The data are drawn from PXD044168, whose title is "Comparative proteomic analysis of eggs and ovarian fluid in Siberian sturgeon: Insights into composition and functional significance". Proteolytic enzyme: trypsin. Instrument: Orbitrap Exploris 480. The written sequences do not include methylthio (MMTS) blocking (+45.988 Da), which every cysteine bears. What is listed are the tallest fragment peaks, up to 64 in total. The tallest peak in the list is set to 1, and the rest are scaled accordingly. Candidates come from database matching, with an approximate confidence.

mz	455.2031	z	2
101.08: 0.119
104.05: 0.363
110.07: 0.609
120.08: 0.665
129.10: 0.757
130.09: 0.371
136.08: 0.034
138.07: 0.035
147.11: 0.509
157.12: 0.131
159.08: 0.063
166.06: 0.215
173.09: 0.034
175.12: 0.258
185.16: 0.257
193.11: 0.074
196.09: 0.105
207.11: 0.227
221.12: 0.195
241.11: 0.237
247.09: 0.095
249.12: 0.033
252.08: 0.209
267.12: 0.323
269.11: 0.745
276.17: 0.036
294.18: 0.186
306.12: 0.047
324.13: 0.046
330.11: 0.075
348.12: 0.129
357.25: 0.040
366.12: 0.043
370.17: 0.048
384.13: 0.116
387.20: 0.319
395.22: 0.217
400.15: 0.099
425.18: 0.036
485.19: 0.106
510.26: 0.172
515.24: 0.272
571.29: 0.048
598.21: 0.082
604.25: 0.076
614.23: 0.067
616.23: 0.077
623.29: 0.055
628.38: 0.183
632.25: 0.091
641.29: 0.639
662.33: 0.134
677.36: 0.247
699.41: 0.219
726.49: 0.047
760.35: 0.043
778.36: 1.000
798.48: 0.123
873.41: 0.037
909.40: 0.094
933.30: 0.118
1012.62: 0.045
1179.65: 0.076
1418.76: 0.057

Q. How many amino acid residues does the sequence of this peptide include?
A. It has 7 residues.

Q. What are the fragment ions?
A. 147.11 (y1 +K), 294.18 (y2 +F), 395.22 (y3 +T), 510.26 (y4 +D), 641.29 (y5 +M), 778.36 (y6 +H), 269.11 (b2 +MH), 400.15 (b3 +M), 616.23 (b5 +DT), 130.09 (y1-17), 623.29 (y5-18), 760.35 (y6-18), 598.21 (b5-18), 241.11 (a2), 909.40 (parent), 249.12 (int(TF)), 330.11 (int(MDT-18)), 348.12 (int(MDT)), 384.13 (int(HMD)), 104.05 (M immonium), 110.07 (H immonium), 120.08 (F immonium)

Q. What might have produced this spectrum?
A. MHMDTFK
Conf.: very strong, 99%

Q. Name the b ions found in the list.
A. b2, b3 and b5.

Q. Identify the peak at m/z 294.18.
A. Ion: y2. m/z: 294.18. Corresponds to the last 2 residues (FK), charge 1+.

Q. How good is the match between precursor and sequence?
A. The m/z calculates to 455.2015, so the error is +3.5 ppm.

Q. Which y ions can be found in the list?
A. y1, y2, y3, y4, y5 and y6.